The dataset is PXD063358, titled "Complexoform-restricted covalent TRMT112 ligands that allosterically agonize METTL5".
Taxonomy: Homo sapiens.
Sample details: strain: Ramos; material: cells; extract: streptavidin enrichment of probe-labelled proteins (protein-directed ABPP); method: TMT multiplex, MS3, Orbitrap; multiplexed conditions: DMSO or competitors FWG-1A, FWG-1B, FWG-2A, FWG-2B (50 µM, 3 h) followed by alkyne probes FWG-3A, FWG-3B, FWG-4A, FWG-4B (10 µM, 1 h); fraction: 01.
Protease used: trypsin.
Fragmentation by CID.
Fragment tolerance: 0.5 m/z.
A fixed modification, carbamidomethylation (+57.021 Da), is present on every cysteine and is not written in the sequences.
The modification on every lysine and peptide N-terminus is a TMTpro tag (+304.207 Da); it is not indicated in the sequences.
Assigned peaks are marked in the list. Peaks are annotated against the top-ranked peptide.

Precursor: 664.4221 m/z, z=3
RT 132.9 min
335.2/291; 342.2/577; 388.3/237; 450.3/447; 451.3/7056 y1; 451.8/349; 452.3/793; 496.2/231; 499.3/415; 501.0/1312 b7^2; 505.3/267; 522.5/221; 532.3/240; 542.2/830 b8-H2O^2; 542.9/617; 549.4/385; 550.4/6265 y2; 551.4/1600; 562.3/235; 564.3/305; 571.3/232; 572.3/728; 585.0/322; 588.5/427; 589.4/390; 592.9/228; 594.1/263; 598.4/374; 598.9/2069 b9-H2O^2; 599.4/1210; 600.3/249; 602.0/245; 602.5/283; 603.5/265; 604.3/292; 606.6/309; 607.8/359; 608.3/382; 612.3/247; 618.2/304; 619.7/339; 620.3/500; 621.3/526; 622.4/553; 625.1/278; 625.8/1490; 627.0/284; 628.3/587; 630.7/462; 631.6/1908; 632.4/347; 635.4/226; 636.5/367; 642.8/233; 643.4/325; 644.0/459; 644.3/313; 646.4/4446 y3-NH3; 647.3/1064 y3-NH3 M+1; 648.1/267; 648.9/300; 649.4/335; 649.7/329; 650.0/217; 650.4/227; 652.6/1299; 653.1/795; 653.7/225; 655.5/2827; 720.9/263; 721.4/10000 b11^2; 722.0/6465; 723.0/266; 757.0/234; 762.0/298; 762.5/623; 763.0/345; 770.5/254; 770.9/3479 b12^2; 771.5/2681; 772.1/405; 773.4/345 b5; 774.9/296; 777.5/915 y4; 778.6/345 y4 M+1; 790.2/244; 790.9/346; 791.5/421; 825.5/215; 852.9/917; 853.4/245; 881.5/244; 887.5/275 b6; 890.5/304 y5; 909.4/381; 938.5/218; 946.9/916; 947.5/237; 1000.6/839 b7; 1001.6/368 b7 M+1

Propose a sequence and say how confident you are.
INGALNITLNLVK
Match probability: 99%

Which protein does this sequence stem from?
Cytosolic carboxypeptidase 1 (AGTPBP1, Q9UPW5), residues 155 to 167.

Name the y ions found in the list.
y1, y2, y4 and y5.